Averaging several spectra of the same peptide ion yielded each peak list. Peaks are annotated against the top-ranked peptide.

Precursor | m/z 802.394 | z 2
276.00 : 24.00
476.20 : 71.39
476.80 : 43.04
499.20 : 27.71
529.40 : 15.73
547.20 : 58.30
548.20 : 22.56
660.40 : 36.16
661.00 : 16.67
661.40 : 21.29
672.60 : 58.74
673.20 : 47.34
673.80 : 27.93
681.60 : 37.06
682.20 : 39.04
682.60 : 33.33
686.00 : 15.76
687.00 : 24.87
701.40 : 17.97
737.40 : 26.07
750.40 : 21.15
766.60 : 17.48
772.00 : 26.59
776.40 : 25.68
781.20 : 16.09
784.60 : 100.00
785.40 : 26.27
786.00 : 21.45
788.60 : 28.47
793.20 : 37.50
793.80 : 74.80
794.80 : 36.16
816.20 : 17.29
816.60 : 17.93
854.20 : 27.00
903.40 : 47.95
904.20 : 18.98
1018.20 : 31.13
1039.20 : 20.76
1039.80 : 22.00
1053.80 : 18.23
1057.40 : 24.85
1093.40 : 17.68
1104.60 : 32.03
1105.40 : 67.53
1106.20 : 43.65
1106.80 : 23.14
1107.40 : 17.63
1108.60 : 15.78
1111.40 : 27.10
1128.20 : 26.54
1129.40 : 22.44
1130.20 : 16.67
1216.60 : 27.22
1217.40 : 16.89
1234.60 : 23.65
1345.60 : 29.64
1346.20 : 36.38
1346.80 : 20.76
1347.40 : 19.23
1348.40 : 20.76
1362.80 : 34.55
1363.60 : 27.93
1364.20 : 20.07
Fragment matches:
mz,ion
276.00,y2
476.20,y4
547.20,y5
660.40,y6
788.60,y7
903.40,y8
1018.20,y9
1105.40,y10
1234.60,y11
1362.80,y12
682.20,y12^2
499.20,b4
701.40,b6
816.20,b7
1057.40,b9
1216.60,y11-H2O
1345.60,y12-NH3
1111.40,b10-NH3
793.20,prec-H2O^2
548.20,y5+i
1217.40,y11-H2O+i
Sequence: LQQESDDQIASLEK (very strong)
Explained intensity: 37%; Cleavages seen: 10 of 13; Stretches of unproven order: L1-Q2, S11-L12, E13-K14

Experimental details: Taxonomy: Danio rerio. The technique used to fragment the peptides was CID. Expect fragment mass errors of up to 0.5 m/z.